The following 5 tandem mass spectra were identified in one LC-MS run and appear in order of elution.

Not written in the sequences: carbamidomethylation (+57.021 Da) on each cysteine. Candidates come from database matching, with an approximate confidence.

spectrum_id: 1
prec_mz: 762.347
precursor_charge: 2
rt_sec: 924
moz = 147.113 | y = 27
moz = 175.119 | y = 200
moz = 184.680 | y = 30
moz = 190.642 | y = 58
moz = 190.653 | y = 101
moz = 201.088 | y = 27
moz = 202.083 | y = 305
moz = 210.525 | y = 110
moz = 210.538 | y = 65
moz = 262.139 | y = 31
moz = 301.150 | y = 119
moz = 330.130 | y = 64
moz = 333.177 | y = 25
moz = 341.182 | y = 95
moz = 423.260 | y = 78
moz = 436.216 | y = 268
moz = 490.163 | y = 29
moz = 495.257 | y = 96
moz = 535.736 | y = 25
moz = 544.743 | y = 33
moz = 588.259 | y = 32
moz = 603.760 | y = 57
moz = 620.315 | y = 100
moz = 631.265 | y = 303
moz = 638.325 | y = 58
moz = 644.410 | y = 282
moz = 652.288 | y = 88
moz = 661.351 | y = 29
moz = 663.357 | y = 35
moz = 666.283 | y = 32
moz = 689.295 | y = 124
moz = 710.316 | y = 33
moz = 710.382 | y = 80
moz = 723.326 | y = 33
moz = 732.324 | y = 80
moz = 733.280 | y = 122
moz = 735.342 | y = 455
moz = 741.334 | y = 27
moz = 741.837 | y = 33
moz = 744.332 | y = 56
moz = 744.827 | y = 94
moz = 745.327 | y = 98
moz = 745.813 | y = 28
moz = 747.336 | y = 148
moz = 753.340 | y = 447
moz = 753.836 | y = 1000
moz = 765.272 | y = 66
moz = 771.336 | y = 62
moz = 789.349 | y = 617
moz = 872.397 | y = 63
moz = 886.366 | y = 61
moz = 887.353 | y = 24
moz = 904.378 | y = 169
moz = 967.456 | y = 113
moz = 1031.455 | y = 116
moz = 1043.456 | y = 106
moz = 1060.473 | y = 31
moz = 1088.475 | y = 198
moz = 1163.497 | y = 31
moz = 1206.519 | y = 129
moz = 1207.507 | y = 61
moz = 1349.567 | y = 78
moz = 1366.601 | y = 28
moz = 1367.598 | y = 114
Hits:
1. SNVYRDHSESSSR (prob. 99%)
PTMs: none | Explained intensity: 61% | Protein: Protein LEG1 homolog (LEG1, Q6P5S2)
Fragment ions: y1 at 175.119; b2 at 202.083; b3 at 301.150; y4 at 436.216; b9-H2O^2 at 535.736; b9^2 at 544.743; b10^2 at 588.259; y10-NH3^2 at 603.760; b5 at 620.315; y6 at 652.288; b12-H2O^2 at 666.283; y12-NH3^2 at 710.316; b6 at 735.342; prec-H2O^2 at 753.340; prec-NH3^2 at 753.836; y7-H2O at 771.336; y7 at 789.349; b7 at 872.397; y8-H2O at 886.366; y8-NH3 at 887.353; y8 at 904.378; y9-NH3 at 1043.456; y9 at 1060.473; b9 at 1088.475; y10-NH3 at 1206.519; b12 at 1349.567

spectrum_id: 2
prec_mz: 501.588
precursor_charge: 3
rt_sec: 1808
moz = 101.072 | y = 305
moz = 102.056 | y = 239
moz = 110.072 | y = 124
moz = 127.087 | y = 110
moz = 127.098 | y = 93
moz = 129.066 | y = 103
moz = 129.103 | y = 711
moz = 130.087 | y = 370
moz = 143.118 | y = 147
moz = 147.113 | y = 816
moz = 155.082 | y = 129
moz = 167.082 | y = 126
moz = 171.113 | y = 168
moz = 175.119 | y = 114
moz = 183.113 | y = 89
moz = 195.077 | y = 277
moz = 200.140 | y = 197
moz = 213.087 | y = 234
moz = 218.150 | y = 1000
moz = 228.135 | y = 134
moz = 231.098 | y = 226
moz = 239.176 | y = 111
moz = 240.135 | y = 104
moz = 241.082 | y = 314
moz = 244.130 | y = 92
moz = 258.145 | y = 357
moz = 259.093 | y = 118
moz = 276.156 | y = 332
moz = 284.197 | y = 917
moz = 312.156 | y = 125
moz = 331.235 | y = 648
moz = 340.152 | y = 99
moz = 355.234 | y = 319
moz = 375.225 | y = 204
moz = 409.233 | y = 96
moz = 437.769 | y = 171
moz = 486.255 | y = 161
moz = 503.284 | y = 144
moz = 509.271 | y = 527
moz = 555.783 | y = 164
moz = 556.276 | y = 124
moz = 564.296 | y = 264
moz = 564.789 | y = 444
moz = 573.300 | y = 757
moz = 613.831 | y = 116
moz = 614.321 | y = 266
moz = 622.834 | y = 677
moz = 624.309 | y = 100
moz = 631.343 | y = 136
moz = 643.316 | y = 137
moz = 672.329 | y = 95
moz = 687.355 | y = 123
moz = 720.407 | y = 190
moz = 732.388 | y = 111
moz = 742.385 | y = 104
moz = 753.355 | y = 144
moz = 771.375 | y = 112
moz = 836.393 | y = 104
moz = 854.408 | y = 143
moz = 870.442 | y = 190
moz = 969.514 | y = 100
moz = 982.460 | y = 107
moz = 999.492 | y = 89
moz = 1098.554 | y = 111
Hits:
1. EEVQRETQQVEK (prob. 99%)
PTMs: none | Explained intensity: 56% | Protein: Gasdermin-A (GSDMA, Q96QA5)
Fragment ions: imm(Q) at 101.072; a1 at 102.056; y1-H2O at 129.103; y1-NH3 at 130.087; y1 at 147.113; int. VQ-CO at 200.140; int. VQ at 228.135; a2 at 231.098; b2-H2O at 241.082; y2-H2O at 258.145; b2 at 259.093; y2 at 276.156; b3-H2O at 340.152; y3 at 375.225; y4-NH3 at 486.255; y4 at 503.284; y8^2 at 509.271; y9-H2O^2 at 564.296; y9-NH3^2 at 564.789; y9^2 at 573.300; y10-H2O^2 at 613.831; y5-NH3 at 614.321; y10^2 at 622.834; b5-H2O at 624.309; y5 at 631.343; y11^2 at 687.355; y6 at 732.388; b6-H2O at 753.355; b7-H2O at 854.408; b8-H2O at 982.460

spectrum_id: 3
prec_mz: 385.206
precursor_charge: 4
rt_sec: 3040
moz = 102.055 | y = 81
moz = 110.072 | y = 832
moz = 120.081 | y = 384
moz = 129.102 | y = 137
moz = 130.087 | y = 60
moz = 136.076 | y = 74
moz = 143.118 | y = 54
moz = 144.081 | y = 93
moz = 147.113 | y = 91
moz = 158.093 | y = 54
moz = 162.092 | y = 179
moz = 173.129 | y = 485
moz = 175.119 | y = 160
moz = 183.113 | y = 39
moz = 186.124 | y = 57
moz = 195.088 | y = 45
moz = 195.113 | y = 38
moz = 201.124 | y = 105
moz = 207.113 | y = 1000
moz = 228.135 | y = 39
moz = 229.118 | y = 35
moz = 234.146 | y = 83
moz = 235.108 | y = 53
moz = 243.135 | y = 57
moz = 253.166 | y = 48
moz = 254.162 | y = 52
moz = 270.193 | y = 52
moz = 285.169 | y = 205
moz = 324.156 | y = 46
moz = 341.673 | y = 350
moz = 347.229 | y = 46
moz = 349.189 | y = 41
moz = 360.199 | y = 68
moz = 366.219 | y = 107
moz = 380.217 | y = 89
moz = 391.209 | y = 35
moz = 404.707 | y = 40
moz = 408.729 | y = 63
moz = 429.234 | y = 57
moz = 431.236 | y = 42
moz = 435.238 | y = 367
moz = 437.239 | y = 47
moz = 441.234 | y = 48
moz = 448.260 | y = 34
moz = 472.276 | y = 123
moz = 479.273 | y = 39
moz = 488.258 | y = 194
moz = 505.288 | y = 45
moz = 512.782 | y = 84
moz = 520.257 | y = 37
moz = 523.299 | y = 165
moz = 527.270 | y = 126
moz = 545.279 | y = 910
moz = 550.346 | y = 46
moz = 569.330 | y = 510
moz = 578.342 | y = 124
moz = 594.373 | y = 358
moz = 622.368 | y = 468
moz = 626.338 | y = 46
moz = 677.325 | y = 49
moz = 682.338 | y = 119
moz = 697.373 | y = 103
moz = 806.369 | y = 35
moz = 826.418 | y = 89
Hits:
1. SFPRAPTVHGGAGGAR (prob. 99%)
PTMs: none | Explained intensity: 63% | Protein: Keratin, type I cytoskeletal 23 (KRT23, Q9C075)
Fragment ions: imm(H) at 110.072; imm(F) at 120.081; y1-NH3 at 158.093; int. TV-CO at 173.129; y1 at 175.119; int. TV-H2O at 183.113; int. HG at 195.088; int. TV at 201.124; a2 at 207.113; b2 at 235.108; int. PR at 254.162; y3-H2O at 285.169; y8^2 at 341.673; y4 at 360.199; y9^2 at 391.209; y5 at 431.236; y14^3 at 435.238; b4 at 488.258; int. PRAPT at 523.299; y7 at 545.279; int. PRAPTV at 622.368; y8 at 682.338

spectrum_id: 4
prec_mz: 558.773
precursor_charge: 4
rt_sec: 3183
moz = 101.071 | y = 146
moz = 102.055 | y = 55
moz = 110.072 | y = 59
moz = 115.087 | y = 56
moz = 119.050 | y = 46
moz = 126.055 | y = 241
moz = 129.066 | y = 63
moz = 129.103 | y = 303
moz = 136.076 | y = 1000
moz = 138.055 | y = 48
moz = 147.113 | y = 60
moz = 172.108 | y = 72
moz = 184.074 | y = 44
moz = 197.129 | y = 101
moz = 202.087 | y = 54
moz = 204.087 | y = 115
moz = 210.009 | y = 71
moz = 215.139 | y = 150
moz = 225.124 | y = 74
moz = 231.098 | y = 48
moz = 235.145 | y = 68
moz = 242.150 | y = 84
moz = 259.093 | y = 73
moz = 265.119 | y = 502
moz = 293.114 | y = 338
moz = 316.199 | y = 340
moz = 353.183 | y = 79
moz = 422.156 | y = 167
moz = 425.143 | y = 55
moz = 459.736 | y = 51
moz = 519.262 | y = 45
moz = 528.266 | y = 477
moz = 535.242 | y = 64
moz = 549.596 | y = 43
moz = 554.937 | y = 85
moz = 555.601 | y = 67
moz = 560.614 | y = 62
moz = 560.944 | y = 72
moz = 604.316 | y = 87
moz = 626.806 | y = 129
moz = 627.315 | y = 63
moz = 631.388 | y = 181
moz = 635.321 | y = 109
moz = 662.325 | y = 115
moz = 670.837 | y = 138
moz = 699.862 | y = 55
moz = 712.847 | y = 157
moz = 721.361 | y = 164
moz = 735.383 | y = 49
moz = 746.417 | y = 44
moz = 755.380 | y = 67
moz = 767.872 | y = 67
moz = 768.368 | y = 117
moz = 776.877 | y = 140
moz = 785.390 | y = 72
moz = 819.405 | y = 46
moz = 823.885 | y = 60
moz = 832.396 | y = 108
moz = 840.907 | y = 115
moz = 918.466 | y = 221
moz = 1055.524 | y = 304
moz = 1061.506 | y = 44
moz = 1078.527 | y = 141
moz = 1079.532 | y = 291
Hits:
1. YEELQQTAGR(+0.98)HGDDLRNTK (prob. 99%)
PTMs: citrullination on R10 | Explained intensity: 69% | Protein: Keratin, type II cytoskeletal 5 (KRT5, P13647)
Fragment ions: imm(Q) at 101.071; imm(E) at 102.055; imm(H) at 110.072; int. AG at 129.066; y1-H2O at 129.103; imm(Y) at 136.076; y1 at 147.113; int. EE-CO at 231.098; int. LQ at 242.150; int. EE at 259.093; a2 at 265.119; b2 at 293.114; y5^2 at 316.199; b3 at 422.156; int. HGDD at 425.143; y8^2 at 459.736; y9-H2O^2 at 519.262; y9^2 at 528.266; b4 at 535.242; y16^3 at 604.316; y11-NH3^2 at 626.806; y5 at 631.388; y11^2 at 635.321; y12-NH3^2 at 662.325; y12^2 at 670.837; y13-NH3^2 at 712.847; y13^2 at 721.361; y6 at 746.417; y14-NH3^2 at 776.877; y14^2 at 785.390; y15-NH3^2 at 840.907; y8 at 918.466; y9 at 1055.524

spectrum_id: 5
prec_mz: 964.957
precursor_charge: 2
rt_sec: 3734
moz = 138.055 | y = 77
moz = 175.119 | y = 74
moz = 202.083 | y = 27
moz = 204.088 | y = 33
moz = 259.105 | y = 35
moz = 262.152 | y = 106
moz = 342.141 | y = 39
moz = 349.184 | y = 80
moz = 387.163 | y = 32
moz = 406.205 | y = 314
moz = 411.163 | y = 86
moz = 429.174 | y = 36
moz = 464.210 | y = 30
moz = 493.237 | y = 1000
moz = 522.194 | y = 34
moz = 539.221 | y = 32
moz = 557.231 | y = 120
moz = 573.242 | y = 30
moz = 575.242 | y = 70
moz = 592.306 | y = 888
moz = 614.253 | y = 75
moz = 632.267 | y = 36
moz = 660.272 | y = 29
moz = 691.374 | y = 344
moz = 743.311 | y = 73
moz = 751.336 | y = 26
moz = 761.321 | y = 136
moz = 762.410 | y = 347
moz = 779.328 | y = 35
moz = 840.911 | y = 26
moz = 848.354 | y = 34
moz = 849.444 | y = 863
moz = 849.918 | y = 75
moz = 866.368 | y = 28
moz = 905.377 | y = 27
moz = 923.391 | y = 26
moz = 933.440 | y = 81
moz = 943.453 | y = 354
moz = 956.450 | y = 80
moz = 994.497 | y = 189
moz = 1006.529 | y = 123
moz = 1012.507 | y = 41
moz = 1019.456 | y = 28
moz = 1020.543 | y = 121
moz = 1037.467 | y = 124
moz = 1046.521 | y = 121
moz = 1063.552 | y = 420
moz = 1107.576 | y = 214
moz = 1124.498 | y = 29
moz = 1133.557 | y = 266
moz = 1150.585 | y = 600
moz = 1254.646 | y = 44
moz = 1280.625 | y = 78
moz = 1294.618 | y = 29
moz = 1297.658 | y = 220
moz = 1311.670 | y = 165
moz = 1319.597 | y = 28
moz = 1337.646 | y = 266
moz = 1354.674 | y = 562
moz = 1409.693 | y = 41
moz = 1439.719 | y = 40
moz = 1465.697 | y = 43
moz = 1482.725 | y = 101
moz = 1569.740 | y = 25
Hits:
1. TSGGGSQGFSGR(+0.98)SAVVSGSSR (prob. 99%)
PTMs: citrullination on R12 | Explained intensity: 79% | Protein: Keratin, type II cytoskeletal 3 (KRT3, P12035)
Fragment ions: y1 at 175.119; int. SGG at 202.083; int. SGGG at 259.105; y2 at 262.152; b5-H2O at 342.141; y3 at 349.184; y4 at 406.205; b6-H2O at 429.174; y5 at 493.237; b7-H2O at 557.231; b7 at 575.242; y6 at 592.306; b8-H2O at 614.253; b8 at 632.267; y7 at 691.374; a9 at 751.336; b9-H2O at 761.321; y8 at 762.410; b9 at 779.328; b10-H2O at 848.354; y9 at 849.444; b10 at 866.368; b11-H2O at 905.377; b11 at 923.391; prec-NH3^2 at 956.450; y10 at 1006.529; y11-NH3 at 1046.521; y11 at 1063.552; y12-NH3 at 1133.557; y12 at 1150.585; y13-NH3 at 1280.625; y13 at 1297.658; b15-H2O at 1319.597; y14-NH3 at 1337.646; y14 at 1354.674; y15-NH3 at 1465.697; y15 at 1482.725

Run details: Organism of origin: Homo sapiens. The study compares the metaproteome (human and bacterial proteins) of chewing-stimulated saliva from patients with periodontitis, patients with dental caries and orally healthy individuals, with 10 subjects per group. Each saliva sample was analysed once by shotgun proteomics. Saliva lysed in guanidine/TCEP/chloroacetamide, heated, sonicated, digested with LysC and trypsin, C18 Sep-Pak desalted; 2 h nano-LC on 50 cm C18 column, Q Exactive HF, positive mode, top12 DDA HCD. The sample: material: stimulated saliva; extract: LysC and trypsin digest; method: nano-LC C18 reversed phase, Q Exactive HF, top12 DDA HCD. Enzyme used for proteolysis: trypsin. Fragmentation mode: HCD.